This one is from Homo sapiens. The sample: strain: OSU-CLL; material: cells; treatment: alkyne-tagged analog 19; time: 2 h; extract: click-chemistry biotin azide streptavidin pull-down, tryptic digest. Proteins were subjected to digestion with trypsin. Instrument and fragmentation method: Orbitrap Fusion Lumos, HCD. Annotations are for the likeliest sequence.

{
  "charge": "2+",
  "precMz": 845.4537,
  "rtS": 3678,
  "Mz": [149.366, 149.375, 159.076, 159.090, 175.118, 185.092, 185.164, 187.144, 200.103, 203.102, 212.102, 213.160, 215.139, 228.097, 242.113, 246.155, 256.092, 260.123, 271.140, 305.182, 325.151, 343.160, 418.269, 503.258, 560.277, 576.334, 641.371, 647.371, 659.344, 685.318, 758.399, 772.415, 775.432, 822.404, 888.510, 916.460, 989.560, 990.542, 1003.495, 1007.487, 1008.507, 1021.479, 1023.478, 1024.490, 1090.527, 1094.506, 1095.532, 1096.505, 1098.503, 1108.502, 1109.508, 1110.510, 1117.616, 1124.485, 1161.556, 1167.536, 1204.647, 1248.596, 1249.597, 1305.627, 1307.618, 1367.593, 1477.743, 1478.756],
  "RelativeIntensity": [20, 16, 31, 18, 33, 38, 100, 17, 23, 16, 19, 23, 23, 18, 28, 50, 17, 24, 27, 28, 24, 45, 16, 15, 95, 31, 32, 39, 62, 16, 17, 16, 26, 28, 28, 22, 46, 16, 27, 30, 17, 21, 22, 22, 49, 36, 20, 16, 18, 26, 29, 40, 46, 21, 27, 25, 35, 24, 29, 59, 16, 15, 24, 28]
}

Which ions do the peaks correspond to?
y3 +SAK (305.182) | y4 +L (418.269) | y6 +SA (576.334) | y7 +A (647.371) | y8 +Q (775.432) | y9 +L (888.510) | y10 +T (989.560) | y12 +GA (1117.616) | y13 +S (1204.647) | y16 +DGT (1477.743) | b2 +VI (213.160) | y8-NH3 (758.399) | a2 (185.164) | y16 M+1 (1478.756)

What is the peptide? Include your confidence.
VIDGTSGATLQASALSAK
How sure: almost certain

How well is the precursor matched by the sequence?
Against the calculated m/z of 845.4545, the error is -1.0 ppm.

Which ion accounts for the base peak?
The peak at m/z 185.164 comes from a2, that is, the first 2 residues (VI), charge 1+, minus CO.